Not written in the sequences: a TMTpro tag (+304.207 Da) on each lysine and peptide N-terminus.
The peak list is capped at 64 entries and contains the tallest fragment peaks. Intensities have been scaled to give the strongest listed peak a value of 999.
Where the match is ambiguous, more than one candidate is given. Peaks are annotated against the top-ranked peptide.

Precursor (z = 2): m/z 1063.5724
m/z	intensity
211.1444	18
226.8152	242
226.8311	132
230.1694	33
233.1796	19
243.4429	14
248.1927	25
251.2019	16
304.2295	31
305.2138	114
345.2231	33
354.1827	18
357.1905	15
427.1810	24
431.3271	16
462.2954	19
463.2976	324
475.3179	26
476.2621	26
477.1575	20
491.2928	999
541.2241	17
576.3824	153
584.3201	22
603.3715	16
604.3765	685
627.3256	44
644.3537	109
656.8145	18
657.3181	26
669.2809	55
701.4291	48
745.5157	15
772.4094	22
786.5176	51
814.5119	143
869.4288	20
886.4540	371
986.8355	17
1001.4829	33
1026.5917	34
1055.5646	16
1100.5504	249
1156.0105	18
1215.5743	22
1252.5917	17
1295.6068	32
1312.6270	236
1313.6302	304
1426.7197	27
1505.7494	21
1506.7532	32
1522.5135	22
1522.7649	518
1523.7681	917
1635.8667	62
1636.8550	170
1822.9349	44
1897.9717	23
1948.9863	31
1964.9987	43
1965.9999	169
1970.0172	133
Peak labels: y3 345.2231, y4 476.2621, y6 644.3537, y7 772.4094, y8 886.4540, y9 1001.4829, y10 1100.5504, y11 1215.5743, y12 1312.6270, y12^2+ 656.8145, y14 1522.7649, b1 491.2928, b2 604.3765, b3 701.4291, b4 814.5119, b6 1026.5917, y6-NH3 627.3256, y8-NH3 869.4288, y12-NH3 1295.6068, y14-NH3 1505.7494, a1 463.2976, a2 576.3824, a4 786.5176, IP internal 211.1444, PDVD internal 427.1810, PDVDN internal 541.2241, PDVDNQ internal 669.2809, intact tag 305.2138, y12^2+ isotope 657.3181, y12 isotope 1313.6302, y14-NH3 isotope 1506.7532, y14 isotope 1523.7681
Interpretation: WIPIPDVDNQPAMGLR
P(correct): 0.99
Could also be: none
Calculated monoisotopic mass: 2125.1315 Da; Share of listed intensity explained: 79%; Bonds covered: 12 of 15; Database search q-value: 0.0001; Taxon: Bdellovibrio bacteriovorus; Order taken from the database: P11-A12, G14-R16

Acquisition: Species: Bdellovibrio bacteriovorus HD100. The enzyme used for digestion was trypsin. Analysis was carried out on Orbitrap Fusion Lumos.